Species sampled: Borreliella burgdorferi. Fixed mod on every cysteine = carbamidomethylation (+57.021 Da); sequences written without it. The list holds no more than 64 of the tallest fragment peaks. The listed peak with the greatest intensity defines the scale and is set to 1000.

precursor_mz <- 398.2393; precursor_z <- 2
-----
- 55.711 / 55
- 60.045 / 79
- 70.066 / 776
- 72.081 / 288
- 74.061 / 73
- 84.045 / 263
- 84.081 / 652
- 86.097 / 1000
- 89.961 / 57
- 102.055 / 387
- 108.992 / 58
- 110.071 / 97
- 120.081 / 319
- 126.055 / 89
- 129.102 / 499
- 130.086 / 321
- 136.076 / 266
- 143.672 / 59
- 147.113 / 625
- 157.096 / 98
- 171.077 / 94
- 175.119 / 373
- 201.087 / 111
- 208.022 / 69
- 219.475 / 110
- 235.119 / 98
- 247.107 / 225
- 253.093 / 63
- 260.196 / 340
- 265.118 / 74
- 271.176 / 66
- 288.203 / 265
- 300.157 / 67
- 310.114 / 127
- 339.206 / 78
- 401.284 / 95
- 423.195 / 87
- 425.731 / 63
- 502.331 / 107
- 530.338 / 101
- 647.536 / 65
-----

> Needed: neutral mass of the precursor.
A neutral mass of 794.464 Da follows from (m/z − 1.00728) × 2.

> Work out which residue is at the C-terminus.
Lysine (K)

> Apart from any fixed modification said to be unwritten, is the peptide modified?
Yes. Reportable: deamidation on N1.

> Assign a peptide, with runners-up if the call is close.
N[Deamidated]HLGIIK (confident)

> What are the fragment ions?
immonium K-NH3	84.081
immonium L/I	86.097
immonium H	110.071
y1-H2O	129.102
y1-NH3	130.086
y1	147.113
b2	253.093
y2	260.196
b4	423.195

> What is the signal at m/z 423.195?
That's b4 at m/z 423.195, in other words the first 4 residues (NHLG), charge 1+.